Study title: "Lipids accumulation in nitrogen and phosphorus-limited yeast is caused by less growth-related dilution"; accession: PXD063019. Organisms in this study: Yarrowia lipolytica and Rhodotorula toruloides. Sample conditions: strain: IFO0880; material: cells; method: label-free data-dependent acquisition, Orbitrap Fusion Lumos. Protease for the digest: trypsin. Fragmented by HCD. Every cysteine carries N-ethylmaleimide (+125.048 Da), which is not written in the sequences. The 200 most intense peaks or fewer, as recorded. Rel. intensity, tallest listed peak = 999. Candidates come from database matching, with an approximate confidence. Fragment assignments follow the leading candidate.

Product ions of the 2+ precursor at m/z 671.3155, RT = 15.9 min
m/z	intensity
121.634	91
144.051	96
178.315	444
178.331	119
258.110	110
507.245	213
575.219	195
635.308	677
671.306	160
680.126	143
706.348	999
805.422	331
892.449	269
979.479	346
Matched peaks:
mz,ion
507.245,y(5)
635.308,y(7) +GA
706.348,y(8) +A
805.422,y(9) +V
892.449,y(10) +S
979.479,y(11) +S
Leading candidate: SSSTSSVAGATSGSR
Match confidence: fairly high
Molecular formula: C50H88N18O25
Explained intensity: 68%